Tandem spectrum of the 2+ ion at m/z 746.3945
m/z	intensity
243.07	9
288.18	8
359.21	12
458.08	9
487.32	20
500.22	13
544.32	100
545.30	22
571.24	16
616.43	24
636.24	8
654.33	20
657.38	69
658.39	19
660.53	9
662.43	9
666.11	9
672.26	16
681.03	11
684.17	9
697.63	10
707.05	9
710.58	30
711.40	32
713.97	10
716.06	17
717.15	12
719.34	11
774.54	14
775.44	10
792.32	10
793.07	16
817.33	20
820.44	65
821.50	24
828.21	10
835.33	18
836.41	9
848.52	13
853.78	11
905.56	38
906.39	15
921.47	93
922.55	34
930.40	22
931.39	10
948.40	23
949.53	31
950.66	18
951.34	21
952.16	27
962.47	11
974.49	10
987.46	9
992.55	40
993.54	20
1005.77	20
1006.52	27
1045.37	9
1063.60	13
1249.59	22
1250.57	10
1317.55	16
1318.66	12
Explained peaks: [(288.18, "y2 +IR"), (359.21, "y3 +A"), (487.32, "y4 +Q"), (544.32, "y5 +G"), (657.38, "y6 +L"), (820.44, "y7 +Y"), (921.47, "y8 +T"), (992.55, "y9 +A"), (1063.60, "y10 +A"), (1249.59, "y12 +AD"), (243.07, "b2 +IE"), (500.22, "b5 +ADA"), (571.24, "b6 +A"), (672.26, "b7 +T"), (835.33, "b8 +Y"), (948.40, "b9 +L"), (1317.55, "b13"), (974.49, "y9-H2O"), (654.33, "b7-H2O"), (817.33, "b8-H2O"), (930.40, "b9-H2O"), (987.46, "b10-H2O"), (545.30, "y5+i"), (658.39, "y6+i"), (821.50, "y7+i"), (836.41, "b8+i"), (922.55, "y8+i"), (931.39, "b9-H2O+i"), (993.54, "y9+i"), (1250.57, "y12+i"), (1318.66, "b13+i")]
Rank 1: IEADAATYLGQAIR
Probability correct: 0.99
Modified residues: none | Elemental formula: C65H106N18O22 | Monoisotopic mass: 1490.7729 Da | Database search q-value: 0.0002 | Protein match: Leucine-rich repeat protein (TCDM_06378, V5BC30) | Position in protein: 163-176 | Stretches of unproven order: I1-E2, A3-D4

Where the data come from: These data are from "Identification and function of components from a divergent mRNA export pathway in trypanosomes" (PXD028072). Taxon: Trypanosoma cruzi Dm28c. Experimental condition: strain: Dm28c; genotype: wild type. The digesting enzyme was trypsin. Acquisition instrument: LTQ Orbitrap XL ETD. Fragment m/z values are accurate only to about 0.5.